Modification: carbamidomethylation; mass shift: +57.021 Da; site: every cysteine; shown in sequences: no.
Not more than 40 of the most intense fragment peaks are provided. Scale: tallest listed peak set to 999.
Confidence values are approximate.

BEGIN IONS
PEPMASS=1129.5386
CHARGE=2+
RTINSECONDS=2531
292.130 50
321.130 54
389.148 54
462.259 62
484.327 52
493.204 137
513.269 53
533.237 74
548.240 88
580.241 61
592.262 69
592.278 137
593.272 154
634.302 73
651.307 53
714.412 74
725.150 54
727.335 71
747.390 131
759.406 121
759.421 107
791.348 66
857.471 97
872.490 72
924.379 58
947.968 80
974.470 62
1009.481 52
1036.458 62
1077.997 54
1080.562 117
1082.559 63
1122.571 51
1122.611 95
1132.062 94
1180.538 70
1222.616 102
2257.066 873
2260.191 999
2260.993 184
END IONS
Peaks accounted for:
y4: 462.259
y6: 634.302
y7: 747.390
y10: 1080.562
y12: 1222.616
b4: 493.204
b5: 592.278
b9: 1036.458
Match: NSYQVSEDIAAGYILGDVESK
Match probability: 90%
PTMs: none | Chemical formula: C98H152N24O37 | Calculated mass: 2257.0750 Da | Precursor mass error: -5.5 ppm | Explained intensity: 17% | Bonds covered: 7 of 20 | Taxon: Caulobacter vibrioides | Precursor neutral mass: 2257.063 Da | Residues whose order the peaks leave open: N1-Q4, S6-I9, G12-I14, G16-D17, V18-K21

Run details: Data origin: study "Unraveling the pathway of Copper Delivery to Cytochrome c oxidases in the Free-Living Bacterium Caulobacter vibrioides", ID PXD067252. The material is from Caulobacter vibrioides NA1000. Experimental condition: strain: NA1000; material: whole cells. The digesting enzyme was trypsin. MS instrument: timsTOF Pro.